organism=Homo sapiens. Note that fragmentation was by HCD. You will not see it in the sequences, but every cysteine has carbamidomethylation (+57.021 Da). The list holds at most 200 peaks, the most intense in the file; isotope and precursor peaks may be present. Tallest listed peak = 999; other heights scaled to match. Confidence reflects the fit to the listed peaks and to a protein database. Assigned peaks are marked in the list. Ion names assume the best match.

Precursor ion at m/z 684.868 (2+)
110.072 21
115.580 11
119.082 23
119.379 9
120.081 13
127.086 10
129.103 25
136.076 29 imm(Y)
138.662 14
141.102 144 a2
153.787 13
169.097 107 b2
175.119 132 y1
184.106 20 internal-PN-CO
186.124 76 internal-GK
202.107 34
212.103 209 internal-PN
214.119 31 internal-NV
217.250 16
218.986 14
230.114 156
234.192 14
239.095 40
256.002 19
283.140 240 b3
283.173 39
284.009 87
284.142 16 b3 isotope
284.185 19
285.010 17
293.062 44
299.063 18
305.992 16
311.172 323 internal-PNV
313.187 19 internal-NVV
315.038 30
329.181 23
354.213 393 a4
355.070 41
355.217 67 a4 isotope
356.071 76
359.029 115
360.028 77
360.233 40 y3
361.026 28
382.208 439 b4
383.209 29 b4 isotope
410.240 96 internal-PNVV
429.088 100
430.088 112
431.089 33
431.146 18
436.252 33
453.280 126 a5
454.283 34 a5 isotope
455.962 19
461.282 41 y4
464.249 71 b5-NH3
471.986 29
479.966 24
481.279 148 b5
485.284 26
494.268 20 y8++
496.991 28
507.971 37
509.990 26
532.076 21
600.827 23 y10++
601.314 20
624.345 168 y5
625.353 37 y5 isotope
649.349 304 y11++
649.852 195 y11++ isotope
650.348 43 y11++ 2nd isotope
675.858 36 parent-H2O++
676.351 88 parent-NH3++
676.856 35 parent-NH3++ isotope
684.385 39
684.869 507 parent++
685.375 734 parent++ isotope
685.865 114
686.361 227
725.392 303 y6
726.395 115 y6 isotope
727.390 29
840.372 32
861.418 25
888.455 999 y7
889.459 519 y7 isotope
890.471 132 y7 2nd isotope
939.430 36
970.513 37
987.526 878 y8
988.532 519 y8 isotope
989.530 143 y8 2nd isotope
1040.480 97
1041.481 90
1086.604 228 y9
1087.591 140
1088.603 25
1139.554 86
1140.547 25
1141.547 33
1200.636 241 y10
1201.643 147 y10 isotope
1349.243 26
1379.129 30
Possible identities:
  APNVVYTYTGKR | confident
Modified residues: none | Formula: C62H97N17O18 | Explained intensity: 78% | Bond coverage: 10 of 11 | Species: Homo sapiens | Order not shown by the fragments: G10-K11